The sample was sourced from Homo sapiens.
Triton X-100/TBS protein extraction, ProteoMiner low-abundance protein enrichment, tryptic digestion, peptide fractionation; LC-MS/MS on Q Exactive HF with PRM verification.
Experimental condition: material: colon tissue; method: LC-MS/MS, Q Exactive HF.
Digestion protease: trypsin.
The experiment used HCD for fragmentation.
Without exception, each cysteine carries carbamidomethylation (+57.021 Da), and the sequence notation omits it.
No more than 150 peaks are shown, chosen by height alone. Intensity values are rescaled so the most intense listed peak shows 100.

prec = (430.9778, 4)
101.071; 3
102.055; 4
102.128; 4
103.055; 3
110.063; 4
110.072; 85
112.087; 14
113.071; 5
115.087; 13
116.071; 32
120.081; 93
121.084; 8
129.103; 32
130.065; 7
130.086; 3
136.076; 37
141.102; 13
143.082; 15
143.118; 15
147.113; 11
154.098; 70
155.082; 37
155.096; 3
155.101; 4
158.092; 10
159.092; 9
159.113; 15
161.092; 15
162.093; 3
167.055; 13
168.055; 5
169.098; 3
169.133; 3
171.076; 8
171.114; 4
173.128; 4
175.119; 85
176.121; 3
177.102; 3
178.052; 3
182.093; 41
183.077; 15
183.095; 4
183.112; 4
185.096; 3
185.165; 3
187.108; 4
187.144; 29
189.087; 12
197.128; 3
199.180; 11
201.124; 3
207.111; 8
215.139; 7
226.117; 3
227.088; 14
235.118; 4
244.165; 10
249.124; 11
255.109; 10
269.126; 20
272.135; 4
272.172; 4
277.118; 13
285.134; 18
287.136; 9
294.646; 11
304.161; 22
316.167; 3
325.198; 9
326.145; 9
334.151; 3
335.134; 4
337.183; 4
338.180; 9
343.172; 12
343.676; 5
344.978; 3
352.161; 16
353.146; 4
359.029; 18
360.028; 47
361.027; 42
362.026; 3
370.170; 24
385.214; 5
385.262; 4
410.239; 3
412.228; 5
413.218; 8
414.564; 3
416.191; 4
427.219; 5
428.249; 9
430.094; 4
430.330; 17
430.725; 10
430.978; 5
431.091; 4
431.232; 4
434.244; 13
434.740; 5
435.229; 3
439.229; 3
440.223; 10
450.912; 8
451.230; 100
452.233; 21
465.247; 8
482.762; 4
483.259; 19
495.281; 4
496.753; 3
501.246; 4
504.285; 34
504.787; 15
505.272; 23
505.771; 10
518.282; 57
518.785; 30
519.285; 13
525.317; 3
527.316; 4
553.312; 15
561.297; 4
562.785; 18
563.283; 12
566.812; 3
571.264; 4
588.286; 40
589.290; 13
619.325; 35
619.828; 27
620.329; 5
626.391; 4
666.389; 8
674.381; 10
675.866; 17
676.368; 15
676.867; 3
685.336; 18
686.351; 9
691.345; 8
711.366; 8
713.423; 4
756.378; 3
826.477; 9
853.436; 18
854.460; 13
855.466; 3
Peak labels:
| m/z | ion |
|---|---|
| 101.071 | Imm-Q |
| 102.055 | Imm-E |
| 110.072 | Imm-H |
| 112.087 | Imm-R-NH3 |
| 120.081 | Imm-F |
| 121.084 | Imm-F isotope |
| 141.102 | int. PA-CO |
| 155.082 | a2+ |
| 158.092 | y1-NH3+ |
| 161.092 | int. ST-CO |
| 169.098 | int. PA |
| 171.076 | int. ST-H2O |
| 175.119 | y1+ |
| 176.121 | y1+ isotope |
| 183.077 | b2+ |
| 187.144 | int. TL-CO |
| 189.087 | int. ST |
| 197.128 | int. TL-H2O |
| 215.139 | int. TL |
| 226.117 | y3++ |
| 235.118 | int. PH |
| 249.124 | int. FE-CO |
| 272.135 | int. DR |
| 277.118 | int. FE |
| 285.134 | int. HF |
| 287.136 | y2-NH3+ |
| 294.646 | y4++ |
| 304.161 | y2+ |
| 325.198 | int. RPA |
| 337.183 | y8+++ |
| 343.172 | y5++ |
| 343.676 | y5++ isotope |
| 353.146 | b4-H2O+ |
| 413.218 | y10+++ |
| 427.219 | y7++ |
| 440.223 | int. DRPA |
| 450.912 | y11+++ |
| 451.230 | y3+ |
| 452.233 | y3+ isotope |
| 483.259 | b9++ |
| 496.753 | y8-NH3++ |
| 505.272 | y8++ |
| 505.771 | y8++ isotope |
| 562.785 | y9++ |
| 563.283 | y9++ isotope |
| 571.264 | y4-NH3+ |
| 588.286 | y4+ |
| 589.290 | y4+ isotope |
| 619.325 | y10++ |
| 619.828 | y10++ isotope |
| 620.329 | y10++ 2nd isotope |
| 675.866 | y11++ |
| 676.368 | y11++ isotope |
| 676.867 | y11++ 2nd isotope |
| 685.336 | y5+ |
| 756.378 | y6+ |
| 853.436 | y7+ |
Peptide: [Gln->pyro-Glu]-QASTLIDRPAPHFER (confidence 0.90)
Elemental formula: C76H117N23O23
Calculated monoisotopic mass: 1719.8693 Da
Explained intensity: 50%
Backbone bonds with an ion: 12 of 14
Protein: Band 4.1-like protein 2 (EPB41L2, O43491)
Precursor neutral mass: 1719.882 Da